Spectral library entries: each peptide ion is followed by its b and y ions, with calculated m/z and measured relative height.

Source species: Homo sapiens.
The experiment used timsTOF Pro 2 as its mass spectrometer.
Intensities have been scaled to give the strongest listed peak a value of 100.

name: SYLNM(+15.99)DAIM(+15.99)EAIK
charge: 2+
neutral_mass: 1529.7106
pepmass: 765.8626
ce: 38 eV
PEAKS
251.1026; 17 b(2)
260.1969; 35 y(2)
331.2340; 32 y(3)
364.1867; 55 b(3)
460.2766; 18 y(4)
478.2296; 33 b(4)
607.3120; 93 y(5)
625.2650; 46 b(5)
720.3961; 35 y(6)
740.2920; 28 b(6)
791.4332; 51 y(7)
811.3291; 23 b(7)
906.4601; 100 y(8)
924.4131; 14 b(8)
1053.4955; 30 y(9)
1071.4485; 15 b(9)
1167.5385; 45 y(10)
1271.5282; 7 b(11)
1280.6224; 10 y(11)
1384.6123; 9 b(12)
END

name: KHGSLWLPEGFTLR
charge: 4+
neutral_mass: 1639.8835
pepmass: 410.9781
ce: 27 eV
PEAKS
411.7347; 56 b(7)^2
523.2987; 37 b(5)
536.3191; 40 y(4)
593.3406; 100 y(5)
709.3780; 28 b(6)
722.3832; 67 y(6)
819.4359; 53 y(7)
822.4621; 58 b(7)
END

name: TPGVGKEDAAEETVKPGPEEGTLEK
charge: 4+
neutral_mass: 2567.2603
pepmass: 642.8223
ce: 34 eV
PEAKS
335.1819; 50 b(7)^2
355.1976; 38 b(4)
389.2395; 53 y(3)
392.6954; 55 b(8)^2
490.2871; 32 y(4)
528.2538; 43 b(11)^2
528.7640; 67 y(10)^2
547.3086; 53 y(5)
592.7751; 68 b(12)^2
592.8115; 52 y(11)^2
642.3457; 68 y(12)^2
643.2990; 55 b(13)^2
669.3566; 26 b(7)
676.3512; 55 y(6)
692.8696; 75 y(13)^2
757.3909; 35 y(14)^2
784.3835; 18 b(8)
805.4070; 22 b(16)^2
821.9122; 39 y(15)^2
855.4207; 53 b(9)
857.4307; 67 y(16)^2
902.4465; 100 y(8)
926.4578; 26 b(10)
959.4680; 28 y(9)
1055.5004; 23 b(11)
1056.5208; 54 y(10)
1090.5214; 11 b(22)^2
1107.5422; 39 y(21)^2
1184.5430; 27 b(12)
1285.5907; 25 b(13)
END

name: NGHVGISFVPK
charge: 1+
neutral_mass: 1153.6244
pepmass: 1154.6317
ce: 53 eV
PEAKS
408.1990; 82 b(4)
578.3045; 100 b(6)
665.3365; 40 b(7)
812.4050; 76 b(8)
846.5084; 59 y(8)
911.4734; 43 b(9)
983.5673; 31 y(9)
END

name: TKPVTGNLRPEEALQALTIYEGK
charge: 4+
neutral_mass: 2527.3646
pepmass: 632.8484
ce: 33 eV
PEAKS
333.1768; 54 y(3)
496.2402; 75 y(4)
609.3243; 40 y(5)
661.8568; 69 b(12)^2
697.3754; 100 b(13)^2
710.3719; 46 y(6)
817.9467; 80 b(15)^2
894.4931; 6 y(8)
1098.6047; 23 b(20)^2
END

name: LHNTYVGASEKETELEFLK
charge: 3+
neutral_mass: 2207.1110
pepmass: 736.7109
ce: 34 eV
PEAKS
251.1503; 61 b(2)
365.1932; 68 b(3)
407.2653; 72 y(3)
629.3042; 100 b(5)
728.3726; 69 b(6)
785.3940; 61 b(7)
856.4312; 62 b(8)
879.4822; 63 y(7)
901.4338; 45 b(16)^2
974.9680; 77 b(17)^2
979.4913; 80 y(17)^2
1008.5248; 43 y(8)
1072.5059; 27 b(10)
1136.6198; 64 y(9)
1352.6943; 57 y(11)
END

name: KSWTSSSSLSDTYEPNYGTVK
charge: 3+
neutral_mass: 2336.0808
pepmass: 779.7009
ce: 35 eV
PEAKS
347.2289; 40 y(3)
389.7083; 50 y(7)^2
402.2136; 59 b(3)
404.2504; 42 y(4)
454.2296; 37 y(8)^2
503.2613; 40 b(4)
526.2563; 38 b(10)^2
535.7613; 41 y(9)^2
567.3137; 26 y(5)
583.7698; 84 b(11)^2
586.2852; 43 y(10)^2
590.2933; 21 b(5)
634.2937; 75 b(12)^2
677.3253; 24 b(6)
681.3566; 37 y(6)
687.3146; 13 y(12)^2
764.3574; 14 b(7)
778.4094; 100 y(7)
780.3466; 17 b(14)^2
828.8730; 33 b(15)^2
851.3893; 52 b(8)
907.4520; 47 y(8)
964.4734; 31 b(9)
967.4261; 30 b(17)^2
1051.5055; 19 b(10)
1070.5153; 41 y(9)
1166.5323; 29 b(11)
1171.5630; 21 y(10)
1267.5801; 18 b(12)
1286.5900; 28 y(11)
1373.6219; 18 y(12)
1430.6434; 12 b(13)
END

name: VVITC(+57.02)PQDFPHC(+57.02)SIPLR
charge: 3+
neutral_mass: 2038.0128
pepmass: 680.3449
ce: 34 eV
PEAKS
373.2049; 75 y(6)^2
385.2558; 69 y(3)
413.2758; 53 b(4)
490.2607; 76 y(8)^2
573.3065; 36 b(5)
585.3719; 45 y(5)
733.8641; 100 y(12)^2
745.4025; 80 y(6)
813.8794; 50 y(13)^2
864.4033; 50 y(14)^2
913.4448; 32 b(8)
920.9453; 36 y(15)^2
979.5142; 59 y(8)
1241.6095; 36 y(10)
END

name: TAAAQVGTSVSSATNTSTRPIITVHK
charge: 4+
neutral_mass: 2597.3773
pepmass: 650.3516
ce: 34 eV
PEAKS
284.1717; 94 y(2)
383.2401; 42 y(3)
404.2580; 38 y(7)^2
443.2249; 33 b(5)
484.2878; 55 y(4)
542.2933; 84 b(6)
576.3484; 22 y(10)^2
597.3719; 21 y(5)
599.3148; 74 b(7)
626.8723; 54 y(11)^2
683.8937; 56 y(12)^2
700.3624; 34 b(8)
734.4175; 66 y(13)^2
769.9361; 77 y(14)^2
787.3945; 40 b(9)
813.4521; 84 y(15)^2
856.9681; 100 y(16)^2
886.4629; 14 b(10)
950.0184; 50 y(18)^2
963.6098; 38 y(8)
1000.5422; 37 y(19)^2
1060.5270; 24 b(12)
1142.6165; 28 y(22)^2
END

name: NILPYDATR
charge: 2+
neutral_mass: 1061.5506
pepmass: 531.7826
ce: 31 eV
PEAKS
228.1343; 28 b(2)
276.1666; 24 y(2)
341.2183; 18 b(3)
347.2037; 21 y(3)
462.2307; 19 y(4)
625.2940; 34 y(5)
722.3468; 100 y(6)
835.4308; 62 y(7)
948.5149; 24 y(8)
END

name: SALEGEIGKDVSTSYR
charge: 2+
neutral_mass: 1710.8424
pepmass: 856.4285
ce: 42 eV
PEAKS
526.2620; 45 y(4)
587.2672; 100 b(6)
613.2940; 98 y(5)
700.3512; 75 b(7)
757.3727; 83 b(8)
827.3893; 56 y(7)
1012.5058; 96 y(9)
1125.5898; 83 y(10)
END

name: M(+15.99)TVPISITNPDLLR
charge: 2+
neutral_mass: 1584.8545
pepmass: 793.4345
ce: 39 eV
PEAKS
249.0904; 44 b(2)
288.2030; 24 y(2)
348.1588; 92 b(3)
401.2871; 25 y(3)
445.2115; 13 b(4)
558.2956; 43 b(5)
613.3668; 45 y(5)
645.3276; 19 b(6)
727.4097; 21 y(6)
758.4117; 16 b(7)
828.4574; 42 y(7)
941.5414; 13 y(8)
973.5023; 11 b(9)
1028.5735; 23 y(9)
1070.5551; 12 b(10)
1141.6576; 21 y(10)
1238.7103; 100 y(11)
1337.7787; 25 y(12)
END

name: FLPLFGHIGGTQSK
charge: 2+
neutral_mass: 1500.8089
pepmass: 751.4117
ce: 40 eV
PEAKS
234.1448; 66 y(2)
261.1598; 59 b(2)
358.2125; 31 b(3)
362.2034; 51 y(3)
463.2511; 36 y(4)
471.2966; 28 b(4)
520.2726; 49 y(5)
577.2940; 100 y(6)
618.3650; 52 b(5)
675.3865; 56 b(6)
690.3781; 62 y(7)
812.4454; 32 b(7)
827.4370; 33 y(8)
884.4584; 41 y(9)
982.5509; 42 b(9)
1031.5269; 48 y(10)
1039.5724; 51 b(10)
1144.6110; 51 y(11)
1241.6637; 24 y(12)
END

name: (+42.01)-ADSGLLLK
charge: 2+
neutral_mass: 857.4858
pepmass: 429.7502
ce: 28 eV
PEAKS
260.1969; 24 y(2)
316.1139; 35 b(3)
373.1354; 26 b(4)
373.2809; 19 y(3)
486.2195; 29 b(5)
543.3865; 47 y(5)
630.4185; 100 y(6)
745.4454; 50 y(7)
END